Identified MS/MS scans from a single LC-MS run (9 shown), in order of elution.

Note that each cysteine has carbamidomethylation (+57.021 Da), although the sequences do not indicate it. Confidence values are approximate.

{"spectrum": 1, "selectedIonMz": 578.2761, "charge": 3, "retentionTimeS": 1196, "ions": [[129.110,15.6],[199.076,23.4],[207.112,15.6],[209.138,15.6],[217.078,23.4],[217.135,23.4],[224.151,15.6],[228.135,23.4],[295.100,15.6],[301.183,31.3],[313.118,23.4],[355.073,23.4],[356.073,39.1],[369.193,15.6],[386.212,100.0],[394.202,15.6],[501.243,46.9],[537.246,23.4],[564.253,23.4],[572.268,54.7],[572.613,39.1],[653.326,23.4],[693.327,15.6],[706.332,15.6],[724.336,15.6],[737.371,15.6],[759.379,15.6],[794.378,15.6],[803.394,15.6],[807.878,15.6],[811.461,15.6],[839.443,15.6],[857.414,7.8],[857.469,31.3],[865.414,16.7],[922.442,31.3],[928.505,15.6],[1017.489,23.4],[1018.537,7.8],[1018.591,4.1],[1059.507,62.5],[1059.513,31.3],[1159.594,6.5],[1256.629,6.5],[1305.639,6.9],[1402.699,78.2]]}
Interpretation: ESNPFVHGAGHVDPNR (0.99)
Monoisotopic mass: 1731.8077 Da | Matched intensity: 47% | Protein match: Subtilisin-like protease SBT1.4 (LOC101496818, A0A1S2YVA7) | Location: 593-608
Matched peaks: 217.078 = b(2), 313.118 = b(3)-H2O, 369.193 = y(6)^2, 386.212 = y(3), 501.243 = y(4), 572.268 = p-H2O^3, 653.326 = y(12)^2, 693.327 = y(13)-NH3^2, 737.371 = y(6), 794.378 = y(7), 865.414 = y(8), 922.442 = y(9), 1059.507 = y(10), 1305.639 = y(12), 1402.699 = y(13)

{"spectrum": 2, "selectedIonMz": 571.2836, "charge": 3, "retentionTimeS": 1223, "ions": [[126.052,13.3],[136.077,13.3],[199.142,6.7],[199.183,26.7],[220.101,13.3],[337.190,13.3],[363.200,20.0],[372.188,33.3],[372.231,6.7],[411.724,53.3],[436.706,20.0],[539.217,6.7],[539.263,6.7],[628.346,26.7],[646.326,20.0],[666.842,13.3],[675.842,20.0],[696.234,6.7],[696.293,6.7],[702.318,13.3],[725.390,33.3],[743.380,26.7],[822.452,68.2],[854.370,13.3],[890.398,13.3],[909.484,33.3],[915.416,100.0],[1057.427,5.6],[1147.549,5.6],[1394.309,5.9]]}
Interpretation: VHTSNYTSPPPLNER (0.90)
Monoisotopic mass: 1710.8325 Da | Matched intensity: 47% | Protein match: inorganic diphosphatase (LOC101498720, A0A1S2XV41) | Location: 86-100
Matched peaks: 136.077 = imm(Y), 363.200 = y(6)^2, 411.724 = y(7)^2, 436.706 = b(8)-H2O^2, 539.263 = b(5), 628.346 = y(5), 702.318 = b(6), 725.390 = y(6), 822.452 = y(7), 890.398 = b(8), 909.484 = y(8)

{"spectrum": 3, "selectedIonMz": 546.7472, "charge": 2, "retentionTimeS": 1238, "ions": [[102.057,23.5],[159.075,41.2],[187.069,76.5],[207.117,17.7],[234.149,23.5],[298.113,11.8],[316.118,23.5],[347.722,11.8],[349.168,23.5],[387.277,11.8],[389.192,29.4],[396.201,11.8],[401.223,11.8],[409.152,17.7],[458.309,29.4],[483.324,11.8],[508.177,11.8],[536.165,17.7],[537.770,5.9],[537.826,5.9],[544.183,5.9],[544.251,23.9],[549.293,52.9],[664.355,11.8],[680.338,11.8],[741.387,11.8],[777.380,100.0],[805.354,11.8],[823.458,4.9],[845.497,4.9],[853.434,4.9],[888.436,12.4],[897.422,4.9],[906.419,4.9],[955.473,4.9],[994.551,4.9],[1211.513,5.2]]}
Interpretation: DAEPMSIDSK (0.99)
Monoisotopic mass: 1091.4805 Da | Matched intensity: 55% | Protein match: peptidylprolyl isomerase (LOC101514965, A0A1S2YUQ3) | Location: 567-576
Matched peaks: 159.075 = a(2), 187.069 = b(2), 234.149 = y(2), 316.118 = b(3), 349.168 = y(3), 389.192 = y(7)^2, 549.293 = y(5), 680.338 = y(6), 777.380 = y(7), 906.419 = y(8)

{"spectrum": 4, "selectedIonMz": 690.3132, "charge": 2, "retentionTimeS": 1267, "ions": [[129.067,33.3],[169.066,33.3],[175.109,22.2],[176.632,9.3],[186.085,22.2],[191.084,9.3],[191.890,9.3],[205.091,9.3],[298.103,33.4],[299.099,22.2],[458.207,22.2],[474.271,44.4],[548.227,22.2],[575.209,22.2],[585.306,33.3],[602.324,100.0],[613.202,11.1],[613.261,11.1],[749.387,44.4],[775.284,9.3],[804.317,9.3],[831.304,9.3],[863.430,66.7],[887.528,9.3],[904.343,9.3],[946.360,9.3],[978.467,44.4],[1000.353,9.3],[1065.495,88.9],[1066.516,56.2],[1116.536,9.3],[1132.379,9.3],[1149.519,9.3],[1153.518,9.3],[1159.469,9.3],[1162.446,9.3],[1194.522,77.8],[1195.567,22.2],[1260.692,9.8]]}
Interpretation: GQESDNFQEAVR (0.99)
Monoisotopic mass: 1378.6113 Da | Matched intensity: 55% | Protein match: Protein argonaute 4-like isoform X1 (LOC101510486, A0A3Q7YFN1) | Location: 230-241
Matched peaks: 186.085 = b(2), 298.103 = b(3)-NH3, 474.271 = y(4), 585.306 = y(5)-NH3, 602.324 = y(5), 749.387 = y(6), 863.430 = y(7), 978.467 = y(8), 1065.495 = y(9), 1194.522 = y(10)

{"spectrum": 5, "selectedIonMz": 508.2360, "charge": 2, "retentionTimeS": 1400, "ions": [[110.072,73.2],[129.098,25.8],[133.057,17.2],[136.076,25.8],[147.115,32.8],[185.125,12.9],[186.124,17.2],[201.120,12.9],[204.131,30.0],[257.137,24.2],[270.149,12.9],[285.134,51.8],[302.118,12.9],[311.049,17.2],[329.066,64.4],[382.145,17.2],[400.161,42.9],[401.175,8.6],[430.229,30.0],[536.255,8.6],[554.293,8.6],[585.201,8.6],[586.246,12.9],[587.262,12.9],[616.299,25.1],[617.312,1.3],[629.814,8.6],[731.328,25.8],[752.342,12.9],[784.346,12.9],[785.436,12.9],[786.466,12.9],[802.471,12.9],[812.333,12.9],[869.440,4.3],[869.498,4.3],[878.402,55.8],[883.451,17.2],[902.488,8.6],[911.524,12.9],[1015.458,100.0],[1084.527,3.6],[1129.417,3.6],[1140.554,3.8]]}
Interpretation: HFDWPEGK (0.99)
Monoisotopic mass: 1014.4559 Da | Matched intensity: 59%
Matched peaks: 110.072 = imm(H), 147.115 = y(1), 186.124 = y(2)-H2O, 204.131 = y(2), 257.137 = a(2), 285.134 = b(2), 382.145 = b(3)-H2O, 400.161 = b(3), 430.229 = y(4), 586.246 = b(4), 616.299 = y(5), 731.328 = y(6), 812.333 = b(6), 878.402 = y(7), 1015.458 = p

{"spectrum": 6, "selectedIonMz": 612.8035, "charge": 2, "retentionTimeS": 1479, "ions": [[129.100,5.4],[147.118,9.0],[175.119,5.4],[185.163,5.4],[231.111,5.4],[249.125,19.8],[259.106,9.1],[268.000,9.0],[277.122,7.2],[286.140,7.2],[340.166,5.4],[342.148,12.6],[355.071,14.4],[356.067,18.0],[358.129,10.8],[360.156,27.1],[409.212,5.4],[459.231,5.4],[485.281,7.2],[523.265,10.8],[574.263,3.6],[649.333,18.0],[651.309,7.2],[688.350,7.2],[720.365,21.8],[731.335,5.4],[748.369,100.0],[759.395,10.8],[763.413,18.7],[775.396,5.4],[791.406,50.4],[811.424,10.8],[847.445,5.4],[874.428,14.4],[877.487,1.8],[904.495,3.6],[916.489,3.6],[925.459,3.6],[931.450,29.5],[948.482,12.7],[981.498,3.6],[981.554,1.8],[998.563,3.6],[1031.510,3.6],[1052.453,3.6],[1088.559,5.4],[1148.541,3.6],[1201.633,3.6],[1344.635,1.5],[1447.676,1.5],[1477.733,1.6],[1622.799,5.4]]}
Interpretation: EFTVPQNAYR (0.99)
Monoisotopic mass: 1223.5935 Da | Matched intensity: 44% | Protein match: Peptide-N4-(N-acetyl-beta- glucosaminyl)asparagine amidase A isoform X1 (LOC101513584, A0A1S2Z414) | Location: 242-251
Matched peaks: 175.119 = y(1), 249.125 = a(2), 259.106 = b(2)-H2O, 277.122 = b(2), 360.156 = b(3)-H2O, 409.212 = y(3), 459.231 = b(4)-H2O, 523.265 = y(4), 574.263 = PQNAY internal, 651.309 = y(5), 731.335 = y(6)-NH3, 748.369 = y(6), 847.445 = y(7), 931.450 = y(8)-NH3, 948.482 = y(8)

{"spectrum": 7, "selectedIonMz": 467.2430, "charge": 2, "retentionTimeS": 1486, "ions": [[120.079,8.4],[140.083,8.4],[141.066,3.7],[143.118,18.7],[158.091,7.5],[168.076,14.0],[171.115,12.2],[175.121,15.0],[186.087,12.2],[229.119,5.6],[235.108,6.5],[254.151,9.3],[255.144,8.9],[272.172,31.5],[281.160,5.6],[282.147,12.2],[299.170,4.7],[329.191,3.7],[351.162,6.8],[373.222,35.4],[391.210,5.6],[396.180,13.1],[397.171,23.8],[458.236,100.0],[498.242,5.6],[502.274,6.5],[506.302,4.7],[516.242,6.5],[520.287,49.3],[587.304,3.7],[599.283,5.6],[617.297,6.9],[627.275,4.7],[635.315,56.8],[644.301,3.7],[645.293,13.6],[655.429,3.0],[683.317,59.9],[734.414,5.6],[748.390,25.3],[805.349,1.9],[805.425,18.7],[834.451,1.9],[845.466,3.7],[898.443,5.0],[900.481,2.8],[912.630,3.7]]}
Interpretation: QGLDFTPR (0.99)
Monoisotopic mass: 932.4716 Da | Matched intensity: 74% | Protein match: Sucrose synthase (LOC101490898, A0A1S2XV16) | Location: 327-334
Matched peaks: 120.079 = imm(F), 143.118 = GL-CO internal, 158.091 = a(2), 168.076 = b(2)-H2O, 171.115 = GL internal, 175.121 = y(1), 186.087 = b(2), 229.119 = LD internal, 255.144 = y(2)-NH3, 272.172 = y(2), 281.160 = b(3)-H2O, 282.147 = b(3)-NH3, 299.170 = b(3), 373.222 = y(3), 397.171 = b(4)-NH3, 458.236 = p-H2O^2, 502.274 = y(4)-H2O, 520.287 = y(4), 617.297 = y(5)-H2O, 635.315 = y(5), 644.301 = b(6)-H2O, 645.293 = b(6)-NH3, 748.390 = y(6), 805.425 = y(7)

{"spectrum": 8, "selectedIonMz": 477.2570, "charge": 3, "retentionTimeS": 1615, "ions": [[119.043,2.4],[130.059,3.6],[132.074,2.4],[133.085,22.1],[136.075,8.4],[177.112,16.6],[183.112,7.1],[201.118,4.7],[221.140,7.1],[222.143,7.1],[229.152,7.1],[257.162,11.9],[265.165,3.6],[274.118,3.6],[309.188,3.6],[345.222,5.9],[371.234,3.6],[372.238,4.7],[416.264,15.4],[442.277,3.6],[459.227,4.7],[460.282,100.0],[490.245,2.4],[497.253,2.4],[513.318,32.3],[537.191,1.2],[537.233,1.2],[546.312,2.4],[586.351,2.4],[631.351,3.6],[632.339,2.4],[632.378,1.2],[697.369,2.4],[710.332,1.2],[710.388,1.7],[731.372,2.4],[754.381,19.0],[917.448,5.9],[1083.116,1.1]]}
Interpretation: KPSTPWGYPALGR (0.90)
Monoisotopic mass: 1428.7514 Da | Matched intensity: 32% | Protein match: Large ribosomal subunit protein uL2c (rpl2, B5LMR3) | Location: 227-239
Matched peaks: 136.075 = imm(Y), 257.162 = y(5)^2, 345.222 = y(3), 416.264 = y(4), 459.227 = b(8)^2, 513.318 = y(5), 697.369 = b(6), 754.381 = b(7), 917.448 = b(8)

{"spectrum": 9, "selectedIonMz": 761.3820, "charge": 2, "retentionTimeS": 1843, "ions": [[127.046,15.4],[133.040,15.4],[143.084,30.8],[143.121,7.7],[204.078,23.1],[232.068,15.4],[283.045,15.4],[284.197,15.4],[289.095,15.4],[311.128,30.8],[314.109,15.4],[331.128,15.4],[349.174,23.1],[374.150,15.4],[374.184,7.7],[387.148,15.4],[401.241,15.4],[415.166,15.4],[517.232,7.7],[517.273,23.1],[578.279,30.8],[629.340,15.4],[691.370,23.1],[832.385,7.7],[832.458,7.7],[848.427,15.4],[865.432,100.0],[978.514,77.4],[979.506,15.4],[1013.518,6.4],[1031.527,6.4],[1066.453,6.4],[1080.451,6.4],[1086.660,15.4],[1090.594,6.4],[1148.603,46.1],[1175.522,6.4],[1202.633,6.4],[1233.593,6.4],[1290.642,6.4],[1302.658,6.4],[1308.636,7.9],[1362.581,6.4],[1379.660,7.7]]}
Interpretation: AAACGLLSSLSAASDK (0.99)
Monoisotopic mass: 1520.7505 Da | Matched intensity: 53% | Protein match: Phosphoglucan, water dikinase, chloroplastic isoform X1 (LOC101503946, A0A1S2Y1U7) | Location: 864-879
Matched peaks: 143.084 = b(2), 284.197 = GLL internal, 349.174 = y(3), 374.150 = b(4), 401.241 = LLSS internal, 578.279 = y(6), 691.370 = y(7), 865.432 = y(9), 978.514 = y(10), 1013.518 = b(11)-H2O, 1031.527 = b(11), 1148.603 = y(12), 1290.642 = y(13)-H2O, 1308.636 = y(13), 1379.660 = y(14)

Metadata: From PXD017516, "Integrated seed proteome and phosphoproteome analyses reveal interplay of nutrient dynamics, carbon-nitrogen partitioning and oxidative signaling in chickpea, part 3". Origin (species): Cicer arietinum. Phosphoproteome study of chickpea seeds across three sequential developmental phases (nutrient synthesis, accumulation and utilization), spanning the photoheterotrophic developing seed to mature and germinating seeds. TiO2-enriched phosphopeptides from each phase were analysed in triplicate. The digesting enzyme was trypsin. Mass spectrometer: TripleTOF 6600.